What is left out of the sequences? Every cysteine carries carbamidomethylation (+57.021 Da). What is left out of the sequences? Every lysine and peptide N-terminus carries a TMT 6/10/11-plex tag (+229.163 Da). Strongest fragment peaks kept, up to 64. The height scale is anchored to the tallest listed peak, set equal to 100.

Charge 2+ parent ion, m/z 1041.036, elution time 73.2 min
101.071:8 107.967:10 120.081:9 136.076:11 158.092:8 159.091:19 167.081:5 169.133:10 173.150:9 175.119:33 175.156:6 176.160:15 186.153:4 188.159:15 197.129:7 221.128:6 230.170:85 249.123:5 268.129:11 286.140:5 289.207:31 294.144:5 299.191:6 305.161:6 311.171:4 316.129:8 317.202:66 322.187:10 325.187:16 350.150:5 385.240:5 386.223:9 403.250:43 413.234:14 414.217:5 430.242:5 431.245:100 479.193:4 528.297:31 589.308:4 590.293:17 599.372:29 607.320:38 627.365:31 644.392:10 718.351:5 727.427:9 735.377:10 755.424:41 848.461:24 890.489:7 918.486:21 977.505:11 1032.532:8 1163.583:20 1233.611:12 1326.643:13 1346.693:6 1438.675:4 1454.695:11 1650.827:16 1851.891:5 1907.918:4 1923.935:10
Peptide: SNPVQYWEIQPSTFR (almost certain, 99%)
PTMs: only the fixed ones
Explained intensity: 87%
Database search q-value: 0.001
Cleavage: one end was not made by the enzyme
Order not fixed by the main ion series: P11-T13
Fragment ions: imm(Q) = 101.071 | imm(F) = 120.081 | imm(Y) = 136.076 | y1-NH3+ = 158.092 | imm(W) = 159.091 | int. PV-CO = 169.133 | y1+ = 175.119 | int. PV = 197.129 | int. TF-CO = 221.128 | whole tag = 230.170 | int. TF = 249.123 | int. PST-H2O = 268.129 | int. PST = 286.140 | a1+ = 289.207 | y2-NH3+ = 305.161 | int. NPV = 311.171 | int. WE = 316.129 | b1+ = 317.202 | y2+ = 322.187 | int. PVQ = 325.187 | int. YW = 350.150 | a2+ = 403.250 | b2-H2O+ = 413.234 | b2-NH3+ = 414.217 | b2+ = 431.245 | int. YWE = 479.193 | b3+ = 528.297 | y5-H2O+ = 589.308 | y5-NH3+ = 590.293 | a4+ = 599.372 | y5+ = 607.320 | b4+ = 627.365 | y6-NH3+ = 718.351 | a5+ = 727.427 | y6+ = 735.377 | b5+ = 755.424 | y7+ = 848.461 | a6+ = 890.489 | b6+ = 918.486 | y8+ = 977.505 | y9+ = 1163.583 | b8+ = 1233.611 | y10+ = 1326.643 | b9+ = 1346.693 | y11+ = 1454.695 | y13+ = 1650.827

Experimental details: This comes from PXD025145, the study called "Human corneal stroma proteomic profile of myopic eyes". The sample originates from Homo sapiens. The sample: run type: fraction series; material: corneal stroma tissue (surgical lenticule); clinical group: myopia; tmt channels: low myopia (3 pools) and high myopia (3 pools); fraction: fraction 11. Protease used: trypsin. Peptides were fragmented with HCD and the spectra were recorded on Q Exactive.